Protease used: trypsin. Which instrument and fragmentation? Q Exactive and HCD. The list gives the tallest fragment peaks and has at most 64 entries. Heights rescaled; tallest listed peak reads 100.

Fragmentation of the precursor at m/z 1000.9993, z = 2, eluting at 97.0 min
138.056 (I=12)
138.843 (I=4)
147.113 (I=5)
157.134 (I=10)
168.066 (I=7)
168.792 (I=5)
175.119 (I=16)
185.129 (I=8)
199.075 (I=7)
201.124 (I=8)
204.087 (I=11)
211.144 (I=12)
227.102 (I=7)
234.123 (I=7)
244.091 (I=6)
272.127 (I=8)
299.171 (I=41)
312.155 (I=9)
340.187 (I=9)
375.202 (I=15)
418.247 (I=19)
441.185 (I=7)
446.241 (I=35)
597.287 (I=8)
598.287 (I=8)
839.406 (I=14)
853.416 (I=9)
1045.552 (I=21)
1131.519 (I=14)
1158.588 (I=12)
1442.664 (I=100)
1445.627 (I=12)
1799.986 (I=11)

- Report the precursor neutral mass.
  1999.984 Da, found by subtracting 1.00728 from the m/z and multiplying the difference by 2.

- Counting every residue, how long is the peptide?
  The peptide has 16 residues.

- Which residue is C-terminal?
  That is arginine (R).

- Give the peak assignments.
  a2	157.134
y1	175.119
b2	185.129
int. LP	211.144
b3	299.171
int. PVD	312.155
int. INF	375.202
a4	418.247
b4	446.241
y4	597.287
y6	839.406
y8	1131.519
y11	1442.664

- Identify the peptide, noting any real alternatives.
  AINFLPVDYEIEYVC[Carbamidomethyl]R [99%]

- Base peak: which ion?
  What appears at m/z 1442.664 is y11, namely the last 11 residues (PVDYEIEYVCR), charge 1+.

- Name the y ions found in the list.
  y1, y4, y6, y8 and y11.

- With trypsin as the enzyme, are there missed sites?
  Count: 0.